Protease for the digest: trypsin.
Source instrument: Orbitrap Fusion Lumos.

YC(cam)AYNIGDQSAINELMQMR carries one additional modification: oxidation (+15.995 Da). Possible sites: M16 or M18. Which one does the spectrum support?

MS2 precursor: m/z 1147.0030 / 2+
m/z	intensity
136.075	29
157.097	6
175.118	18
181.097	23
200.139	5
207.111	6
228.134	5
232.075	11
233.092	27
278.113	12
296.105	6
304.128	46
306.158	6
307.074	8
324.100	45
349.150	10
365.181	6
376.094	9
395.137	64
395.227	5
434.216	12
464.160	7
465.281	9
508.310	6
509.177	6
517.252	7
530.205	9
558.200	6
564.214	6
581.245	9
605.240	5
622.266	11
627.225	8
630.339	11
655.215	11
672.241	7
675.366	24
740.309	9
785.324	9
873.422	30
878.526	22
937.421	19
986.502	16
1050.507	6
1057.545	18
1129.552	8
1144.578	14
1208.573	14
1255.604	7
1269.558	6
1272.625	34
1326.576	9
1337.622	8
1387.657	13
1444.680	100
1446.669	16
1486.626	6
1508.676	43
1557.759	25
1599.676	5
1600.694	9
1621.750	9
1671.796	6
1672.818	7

Supporting ion data: y(2) at 306.158 and y(3) at 434.216. Fit: M16, not M18. site: M16 | peptide: YC(cam)AYNIGDQSAINELM(ox)QMR.

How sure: 99%
Fragment matches: 175.118 -> y(1), 306.158 -> y(2), 434.216 -> y(3), 937.421 -> y(7), 1050.507 -> y(8), 1208.573 -> y(10), 1508.676 -> y(13), 1621.750 -> y(14), 324.100 -> b(2), 395.137 -> b(3), 558.200 -> b(4), 672.241 -> b(5), 785.324 -> b(6), 1599.676 -> b(14), 517.252 -> y(4)-CH4SO, 630.339 -> y(5)-CH4SO, 873.422 -> y(7)-CH4SO, 986.502 -> y(8)-CH4SO, 1057.545 -> y(9)-CH4SO, 1144.578 -> y(10)-CH4SO, 1272.625 -> y(11)-CH4SO, 1387.657 -> y(12)-CH4SO, 1444.680 -> y(13)-CH4SO, 1557.759 -> y(14)-CH4SO, 1671.796 -> y(15)-CH4SO, 655.215 -> b(5)-NH3, 296.105 -> a(2), 530.205 -> a(4), 349.150 -> int AYN, 509.177 -> int C(cam)AYN, 136.075 -> immonium Y